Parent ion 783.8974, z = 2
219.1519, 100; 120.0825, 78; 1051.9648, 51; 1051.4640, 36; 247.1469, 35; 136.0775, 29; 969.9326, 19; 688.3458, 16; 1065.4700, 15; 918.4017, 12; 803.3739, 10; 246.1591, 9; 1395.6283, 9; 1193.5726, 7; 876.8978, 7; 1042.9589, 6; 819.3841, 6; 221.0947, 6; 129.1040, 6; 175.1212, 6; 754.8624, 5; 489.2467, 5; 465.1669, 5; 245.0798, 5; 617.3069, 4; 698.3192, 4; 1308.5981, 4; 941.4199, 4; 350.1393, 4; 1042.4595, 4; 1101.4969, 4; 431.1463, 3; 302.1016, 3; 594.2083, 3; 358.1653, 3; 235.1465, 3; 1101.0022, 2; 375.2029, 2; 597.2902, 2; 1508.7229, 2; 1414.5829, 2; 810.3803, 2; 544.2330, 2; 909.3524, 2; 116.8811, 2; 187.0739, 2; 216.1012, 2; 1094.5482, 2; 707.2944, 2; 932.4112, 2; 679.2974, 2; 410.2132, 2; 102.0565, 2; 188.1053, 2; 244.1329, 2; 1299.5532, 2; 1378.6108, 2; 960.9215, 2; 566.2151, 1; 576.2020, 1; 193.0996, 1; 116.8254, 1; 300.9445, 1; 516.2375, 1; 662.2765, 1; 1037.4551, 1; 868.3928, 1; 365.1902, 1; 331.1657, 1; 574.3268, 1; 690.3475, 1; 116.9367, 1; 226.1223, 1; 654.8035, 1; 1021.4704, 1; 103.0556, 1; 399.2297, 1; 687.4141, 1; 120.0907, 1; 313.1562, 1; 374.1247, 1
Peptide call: NTGTVDEYIIENAK [fairly confident, 90%]
Modified residues: none
Formula: C67H107N17O26
Calculated mass: 1565.7573 Da
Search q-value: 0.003
From protein: Replication-associated protein (C122C_0155, A0ABM9V4Y4)
Taxon: Leuconostoc gasicomitatum
Ions assigned: 102.0565 (imm(E)) | 129.1040 (y1-H2O) | 136.0775 (imm(Y)) | 188.1053 (a2) | 216.1012 (b2) | 574.3268 (y5) | 687.4141 (y6) | 1094.5482 (y9)

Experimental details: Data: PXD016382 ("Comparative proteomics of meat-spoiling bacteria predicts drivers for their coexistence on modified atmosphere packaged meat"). Sample conditions: material: bacterial cells; medium: meat simulation medium; time: exponential growth phase. The sample was digested using trypsin. Instrument used: Q Exactive HF-X. Fragmentation used: HCD.